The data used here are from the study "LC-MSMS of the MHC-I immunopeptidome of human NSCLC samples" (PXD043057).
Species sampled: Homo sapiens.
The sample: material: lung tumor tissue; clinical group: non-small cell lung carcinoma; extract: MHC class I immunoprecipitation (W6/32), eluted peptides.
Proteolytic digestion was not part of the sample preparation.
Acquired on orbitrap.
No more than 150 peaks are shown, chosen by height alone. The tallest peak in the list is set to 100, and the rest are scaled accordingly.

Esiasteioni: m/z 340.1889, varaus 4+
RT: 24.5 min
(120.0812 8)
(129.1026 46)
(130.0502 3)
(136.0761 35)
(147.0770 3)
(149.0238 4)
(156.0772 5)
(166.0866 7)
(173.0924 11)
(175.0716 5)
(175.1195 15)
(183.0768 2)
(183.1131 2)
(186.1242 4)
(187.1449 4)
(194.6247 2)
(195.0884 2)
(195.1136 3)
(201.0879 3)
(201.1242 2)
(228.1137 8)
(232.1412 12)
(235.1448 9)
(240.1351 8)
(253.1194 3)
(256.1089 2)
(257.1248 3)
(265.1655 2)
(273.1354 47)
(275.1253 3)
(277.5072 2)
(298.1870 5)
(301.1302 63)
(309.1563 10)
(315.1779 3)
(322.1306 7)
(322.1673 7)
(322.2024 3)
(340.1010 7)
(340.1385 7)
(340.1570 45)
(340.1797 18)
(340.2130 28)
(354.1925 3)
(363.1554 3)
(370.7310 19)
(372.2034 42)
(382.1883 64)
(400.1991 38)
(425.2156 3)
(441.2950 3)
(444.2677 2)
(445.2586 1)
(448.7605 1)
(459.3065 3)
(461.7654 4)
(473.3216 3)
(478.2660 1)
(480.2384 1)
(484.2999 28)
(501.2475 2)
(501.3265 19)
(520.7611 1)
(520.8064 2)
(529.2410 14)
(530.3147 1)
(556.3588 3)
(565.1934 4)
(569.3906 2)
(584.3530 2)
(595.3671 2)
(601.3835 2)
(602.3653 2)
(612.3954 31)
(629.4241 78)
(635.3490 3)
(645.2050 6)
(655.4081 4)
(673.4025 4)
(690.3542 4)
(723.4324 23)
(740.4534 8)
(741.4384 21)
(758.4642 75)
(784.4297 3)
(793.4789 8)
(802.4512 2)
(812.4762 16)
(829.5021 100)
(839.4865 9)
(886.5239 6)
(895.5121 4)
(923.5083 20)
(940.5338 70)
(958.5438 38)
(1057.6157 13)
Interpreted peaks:
175.1195  y1 +R
232.1412  y2 +G
194.6247  y3(2+) +R
501.3265  y4 +L
629.4241  y5 +K
758.4642  y6 +E
829.5021  y7 +A
958.5438  y8 +E
1057.6157  y9 +V
301.1302  b2 +HY
400.1991  b3 +V
529.2410  b4 +E
484.2999  y4-NH3
612.3954  y5-NH3
740.4534  y6-H2O
741.4384  y6-NH3
370.7310  y6-H2O(2+)
812.4762  y7-NH3
940.5338  y8-H2O
382.1883  b3-H2O
273.1354  a2
372.2034  a3
501.2475  a4
173.0924  EA-CO internal
183.0768  EA-H2O internal
201.0879  EA internal
136.0761  imm Y
Putative IDs: {"HYVEAEKLRGR": 0.99}
PTMs: none
Calculated monoisotopic mass: 1356.7262 Da
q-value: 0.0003
Residues the ladder does not order: H1-Y2